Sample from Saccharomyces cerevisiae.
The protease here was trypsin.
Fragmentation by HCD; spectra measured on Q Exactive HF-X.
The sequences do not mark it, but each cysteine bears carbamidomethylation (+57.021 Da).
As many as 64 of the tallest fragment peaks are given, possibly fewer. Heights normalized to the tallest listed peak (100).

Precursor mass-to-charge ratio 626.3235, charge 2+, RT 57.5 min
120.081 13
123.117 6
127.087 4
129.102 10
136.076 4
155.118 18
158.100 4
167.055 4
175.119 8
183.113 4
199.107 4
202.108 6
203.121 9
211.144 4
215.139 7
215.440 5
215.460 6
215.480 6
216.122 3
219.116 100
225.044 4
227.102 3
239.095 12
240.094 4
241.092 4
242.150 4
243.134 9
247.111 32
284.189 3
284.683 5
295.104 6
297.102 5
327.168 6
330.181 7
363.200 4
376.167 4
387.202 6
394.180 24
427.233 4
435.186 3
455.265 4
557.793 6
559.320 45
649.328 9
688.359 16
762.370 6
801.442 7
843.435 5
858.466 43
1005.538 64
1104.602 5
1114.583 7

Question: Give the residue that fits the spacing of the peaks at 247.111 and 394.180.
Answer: The spacing comes out at 147.069. That corresponds to phenylalanine (F), residue mass 147.068.

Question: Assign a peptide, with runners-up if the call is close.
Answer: M[Oxidation]VFGLEPVSTR 99%

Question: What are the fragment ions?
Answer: 175.12 (y1), 363.20 (y3), 559.32 (y5), 688.36 (y6), 801.44 (y7), 858.47 (y8), 1005.54 (y9), 1104.60 (y10), 247.11 (b2), 394.18 (b3), 183.11 (b2-CH4SO), 330.18 (b3-CH4SO), 376.17 (b3-H2O), 387.20 (b4-CH4SO), 219.12 (a2), 199.11 (int(EP-CO)), 215.14 (int(LE-CO)), 227.10 (int(EP)), 243.13 (int(LE)), 120.08 (imm(F))

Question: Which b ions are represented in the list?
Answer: b2 and b3.

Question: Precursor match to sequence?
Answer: Theoretical m/z 626.3237; mass error -0.4 ppm.